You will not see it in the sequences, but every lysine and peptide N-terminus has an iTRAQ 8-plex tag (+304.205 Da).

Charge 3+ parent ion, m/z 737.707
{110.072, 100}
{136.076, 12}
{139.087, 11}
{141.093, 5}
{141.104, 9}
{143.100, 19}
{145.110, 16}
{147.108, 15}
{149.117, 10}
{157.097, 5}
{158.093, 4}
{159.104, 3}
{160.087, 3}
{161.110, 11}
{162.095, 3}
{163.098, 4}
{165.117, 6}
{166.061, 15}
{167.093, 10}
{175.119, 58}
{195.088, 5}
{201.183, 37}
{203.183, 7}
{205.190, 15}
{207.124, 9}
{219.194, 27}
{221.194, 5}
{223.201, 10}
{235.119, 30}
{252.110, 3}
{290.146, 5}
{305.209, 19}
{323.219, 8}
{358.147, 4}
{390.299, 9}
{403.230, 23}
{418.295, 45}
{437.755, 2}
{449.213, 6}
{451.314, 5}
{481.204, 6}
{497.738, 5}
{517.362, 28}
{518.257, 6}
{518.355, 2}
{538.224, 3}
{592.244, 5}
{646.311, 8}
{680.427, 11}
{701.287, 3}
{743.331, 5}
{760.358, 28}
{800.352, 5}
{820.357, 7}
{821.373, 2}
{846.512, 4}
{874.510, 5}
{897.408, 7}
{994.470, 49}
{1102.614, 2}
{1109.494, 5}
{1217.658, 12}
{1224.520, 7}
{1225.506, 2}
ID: IVYGHLDDPHNQDIDR [0.99]
Calculated monoisotopic mass: 2210.1023 Da; Explained intensity: 63%; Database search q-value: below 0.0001; Neutral mass: 2210.099 Da
Marked peaks:
ion	m/z
imm. H	110.072
imm. Y	136.076
y1-17	158.093
internal-GH-28	167.093
y1	175.119
internal-GH	195.088
internal-PH-28	207.124
internal-PH	235.119
internal-HN	252.110
y2	290.146
a1	390.299
y3	403.230
b1	418.295
b5^2	437.755
y7^2	449.213
internal-HLDD	481.204
y8^2	497.738
b2	517.362
y4	518.257
internal-PHNQD	592.244
y5	646.311
b3	680.427
y6-17	743.331
y6	760.358
a5	846.512
b5	874.510
y7	897.408
y8	994.470
b7	1102.614
y9	1109.494
b8	1217.658
y10	1224.520

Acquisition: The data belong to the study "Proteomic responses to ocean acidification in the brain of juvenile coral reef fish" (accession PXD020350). The origin of the sample is Acanthochromis polyacanthus. Proteins were cut into peptides with trypsin. Mass spectrometer: Q Exactive HF.